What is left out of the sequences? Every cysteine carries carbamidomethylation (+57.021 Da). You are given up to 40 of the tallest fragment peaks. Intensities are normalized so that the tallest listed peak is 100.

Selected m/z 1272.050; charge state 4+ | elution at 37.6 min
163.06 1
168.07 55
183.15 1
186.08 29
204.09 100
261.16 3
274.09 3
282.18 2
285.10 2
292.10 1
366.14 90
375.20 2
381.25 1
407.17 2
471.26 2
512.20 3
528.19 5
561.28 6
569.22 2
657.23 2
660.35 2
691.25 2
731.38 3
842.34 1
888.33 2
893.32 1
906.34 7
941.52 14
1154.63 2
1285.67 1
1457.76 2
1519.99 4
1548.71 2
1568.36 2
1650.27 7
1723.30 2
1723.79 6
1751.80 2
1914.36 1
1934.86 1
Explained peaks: y3 at 261.16; y4 at 375.20; y5 at 561.28; y6 at 660.35; y7 at 731.38; y9 at 941.52; y9^2 at 471.26; y11 at 1154.63; y12 at 1285.67; y14 at 1457.76; b2 at 285.10; b5 at 691.25; b7 at 906.34; b7-CH4SO at 842.34; b7-H2O at 888.33; HexNAc-2H2O at 168.07; HexNAc-H2O at 186.08; HexNAc at 204.09; HexHexNAc at 366.14; Hex2HexNAc at 528.19; Y0^2 at 1548.71; Y1^2 at 1650.27; Y2^2 at 1751.80; PIA internal at 282.18; VPIA internal at 381.25
Peptide candidates:
1) M[Oxidation]HYDQSQPPYYNVTAMNVPIAVWNGGK with an N-glycan of about 1988 Da, composition not settled, taking the precursor as the M+1 isotope peak (probable, 90%)

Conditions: Protein cleavage by trypsin. MS2 fragmentation method: HCD.